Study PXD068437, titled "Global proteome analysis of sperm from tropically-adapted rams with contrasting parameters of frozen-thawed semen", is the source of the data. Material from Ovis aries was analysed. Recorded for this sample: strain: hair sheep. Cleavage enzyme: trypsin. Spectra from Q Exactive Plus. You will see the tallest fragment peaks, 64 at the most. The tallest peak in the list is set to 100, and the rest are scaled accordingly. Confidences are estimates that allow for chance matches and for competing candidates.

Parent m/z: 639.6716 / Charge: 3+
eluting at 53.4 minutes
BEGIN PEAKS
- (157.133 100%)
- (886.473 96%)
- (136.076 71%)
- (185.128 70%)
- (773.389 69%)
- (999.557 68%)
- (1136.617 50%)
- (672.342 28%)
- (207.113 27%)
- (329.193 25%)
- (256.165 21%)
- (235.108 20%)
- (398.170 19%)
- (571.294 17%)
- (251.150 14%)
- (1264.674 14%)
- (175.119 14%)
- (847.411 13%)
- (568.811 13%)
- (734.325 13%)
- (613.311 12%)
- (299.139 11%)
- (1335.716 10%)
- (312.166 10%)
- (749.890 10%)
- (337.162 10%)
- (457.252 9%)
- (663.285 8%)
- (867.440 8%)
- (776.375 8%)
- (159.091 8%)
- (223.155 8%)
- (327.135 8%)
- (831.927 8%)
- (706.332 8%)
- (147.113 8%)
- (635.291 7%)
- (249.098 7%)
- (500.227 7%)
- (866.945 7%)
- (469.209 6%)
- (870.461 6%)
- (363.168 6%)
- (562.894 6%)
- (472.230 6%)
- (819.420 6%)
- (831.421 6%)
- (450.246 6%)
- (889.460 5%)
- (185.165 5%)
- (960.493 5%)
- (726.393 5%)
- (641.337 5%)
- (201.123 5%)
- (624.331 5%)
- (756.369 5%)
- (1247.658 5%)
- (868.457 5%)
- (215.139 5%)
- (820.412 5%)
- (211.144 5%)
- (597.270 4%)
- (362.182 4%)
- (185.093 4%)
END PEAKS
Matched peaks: 175.12 -> y1 +R | 329.19 -> y3 +PG | 457.25 -> y4 +Q | 571.29 -> y5 +N | 672.34 -> y6 +T | 773.39 -> y7 +T | 886.47 -> y8 +L | 999.56 -> y9 +L | 1136.62 -> y10 +H | 568.81 -> y10^2 | 1264.67 -> y11 +Q | 1335.72 -> y12 +A | 749.89 -> y13^2 +Y | 831.42 -> y14^2 +Y | 866.95 -> y15^2 +A | 185.13 -> b2 +AL | 256.17 -> b3 +A | 312.17 -> y3-17 | 756.37 -> y7-17 | 868.46 -> y8-18 | 1247.66 -> y11-17 | 624.33 -> y11-17^2 | 157.13 -> a2 | 207.11 -> int AY-28 | 215.14 -> int LT | 223.16 -> int HL-28 | 235.11 -> int AY | 251.15 -> int HL | 299.14 -> int YY-28 | 327.14 -> int YY | 337.16 -> int AQH | 363.17 -> int YAQ | 398.17 -> int AYY | 450.25 -> int AQHL | 469.21 -> int AYYA | 500.23 -> int YAQH | 136.08 -> imm(Y) | 831.93 -> y14^2 13C | 867.44 -> y15^2 13C
Peptide matches:
- ALAYYAQHLLTTNQPGR [99%]
Mods: none | Molecular formula: C86H133N25O25 | Precursor mass error: +1.3 ppm | Bonds covered: 14 of 16 | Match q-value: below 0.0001 | Observed mass: 1915.993 Da | Order taken from the database: A1-L2, P15-G16